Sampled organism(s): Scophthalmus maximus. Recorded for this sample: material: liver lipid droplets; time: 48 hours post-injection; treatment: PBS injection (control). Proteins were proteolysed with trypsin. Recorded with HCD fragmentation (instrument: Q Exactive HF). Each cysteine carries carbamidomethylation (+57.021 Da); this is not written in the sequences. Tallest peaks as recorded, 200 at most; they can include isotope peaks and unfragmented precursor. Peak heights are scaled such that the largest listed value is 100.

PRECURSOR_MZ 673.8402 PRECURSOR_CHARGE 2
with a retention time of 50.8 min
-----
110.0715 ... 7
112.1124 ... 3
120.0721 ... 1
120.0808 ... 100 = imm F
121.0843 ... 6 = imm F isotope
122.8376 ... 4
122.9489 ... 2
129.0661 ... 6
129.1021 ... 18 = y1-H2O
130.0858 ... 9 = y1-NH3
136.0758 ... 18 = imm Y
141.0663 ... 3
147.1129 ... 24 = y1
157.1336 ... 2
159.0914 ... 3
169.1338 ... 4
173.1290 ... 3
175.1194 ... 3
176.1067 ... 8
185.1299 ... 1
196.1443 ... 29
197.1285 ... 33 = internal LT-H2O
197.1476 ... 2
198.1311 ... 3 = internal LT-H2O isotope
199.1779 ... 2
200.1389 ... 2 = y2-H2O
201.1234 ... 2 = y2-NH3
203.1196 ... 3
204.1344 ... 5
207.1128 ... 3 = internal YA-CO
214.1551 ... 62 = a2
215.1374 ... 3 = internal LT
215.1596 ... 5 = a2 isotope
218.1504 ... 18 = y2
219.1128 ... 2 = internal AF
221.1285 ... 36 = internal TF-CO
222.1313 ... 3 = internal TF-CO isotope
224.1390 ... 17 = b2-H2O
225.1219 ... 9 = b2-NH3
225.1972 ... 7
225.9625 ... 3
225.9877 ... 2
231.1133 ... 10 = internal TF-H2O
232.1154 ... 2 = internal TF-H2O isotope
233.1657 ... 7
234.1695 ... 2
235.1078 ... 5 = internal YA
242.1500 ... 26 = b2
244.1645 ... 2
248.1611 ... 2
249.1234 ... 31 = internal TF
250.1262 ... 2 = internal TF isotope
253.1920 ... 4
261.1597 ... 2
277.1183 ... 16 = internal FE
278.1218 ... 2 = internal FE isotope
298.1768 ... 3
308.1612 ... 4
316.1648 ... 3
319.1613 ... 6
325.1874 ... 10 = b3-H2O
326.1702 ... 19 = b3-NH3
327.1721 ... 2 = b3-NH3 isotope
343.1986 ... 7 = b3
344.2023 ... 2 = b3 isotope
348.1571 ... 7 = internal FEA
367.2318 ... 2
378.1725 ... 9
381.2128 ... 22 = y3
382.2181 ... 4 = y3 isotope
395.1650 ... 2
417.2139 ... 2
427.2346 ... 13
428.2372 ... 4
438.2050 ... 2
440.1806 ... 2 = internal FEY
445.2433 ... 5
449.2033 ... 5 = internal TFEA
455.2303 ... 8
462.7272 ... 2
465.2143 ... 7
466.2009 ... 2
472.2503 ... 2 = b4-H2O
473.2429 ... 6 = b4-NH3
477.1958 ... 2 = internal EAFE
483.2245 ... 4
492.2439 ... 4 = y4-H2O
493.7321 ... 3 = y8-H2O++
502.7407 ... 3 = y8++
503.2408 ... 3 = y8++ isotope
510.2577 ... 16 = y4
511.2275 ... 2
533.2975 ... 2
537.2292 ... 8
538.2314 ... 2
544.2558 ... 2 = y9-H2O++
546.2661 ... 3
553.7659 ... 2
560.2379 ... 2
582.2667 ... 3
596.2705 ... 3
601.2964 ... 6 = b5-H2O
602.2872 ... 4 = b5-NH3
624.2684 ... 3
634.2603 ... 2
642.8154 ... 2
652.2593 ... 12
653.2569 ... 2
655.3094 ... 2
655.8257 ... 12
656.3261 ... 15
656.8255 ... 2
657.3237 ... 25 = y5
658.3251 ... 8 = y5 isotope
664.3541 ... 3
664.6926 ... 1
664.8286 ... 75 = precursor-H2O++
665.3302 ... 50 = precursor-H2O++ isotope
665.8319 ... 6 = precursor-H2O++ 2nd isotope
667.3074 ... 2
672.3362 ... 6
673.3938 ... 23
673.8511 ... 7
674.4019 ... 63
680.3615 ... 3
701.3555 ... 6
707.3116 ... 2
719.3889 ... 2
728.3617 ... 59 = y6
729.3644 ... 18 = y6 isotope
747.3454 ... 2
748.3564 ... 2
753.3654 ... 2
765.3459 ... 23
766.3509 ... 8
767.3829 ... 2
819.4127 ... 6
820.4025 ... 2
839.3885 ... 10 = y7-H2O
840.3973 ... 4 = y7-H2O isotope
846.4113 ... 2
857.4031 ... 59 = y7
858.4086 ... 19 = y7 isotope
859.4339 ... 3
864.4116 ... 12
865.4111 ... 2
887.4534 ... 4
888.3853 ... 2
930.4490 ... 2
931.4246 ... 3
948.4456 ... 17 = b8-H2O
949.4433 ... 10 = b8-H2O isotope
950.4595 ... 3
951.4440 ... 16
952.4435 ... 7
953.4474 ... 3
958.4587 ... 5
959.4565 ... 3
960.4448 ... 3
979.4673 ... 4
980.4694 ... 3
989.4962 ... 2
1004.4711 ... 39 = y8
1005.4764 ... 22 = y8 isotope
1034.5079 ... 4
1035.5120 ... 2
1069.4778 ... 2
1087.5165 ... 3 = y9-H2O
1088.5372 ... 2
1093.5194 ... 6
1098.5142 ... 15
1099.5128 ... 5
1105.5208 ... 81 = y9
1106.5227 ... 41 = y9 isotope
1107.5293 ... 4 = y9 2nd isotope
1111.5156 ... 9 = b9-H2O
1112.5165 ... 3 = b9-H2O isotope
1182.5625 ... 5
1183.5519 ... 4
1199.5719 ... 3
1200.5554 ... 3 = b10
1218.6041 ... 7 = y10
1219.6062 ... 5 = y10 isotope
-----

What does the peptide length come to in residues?
11 residues long.

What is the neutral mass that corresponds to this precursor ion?
Take the m/z, subtract 1.00728, multiply what remains by 2, and you get 1345.666 Da.

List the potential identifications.
QLTFEAFEYAK (highly likely)

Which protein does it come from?
Regulator of microtubule dynamics protein 1 (rmdn1, A0A8D2ZIY3), residues 182 to 192; it is shared, with other genes numbering 2.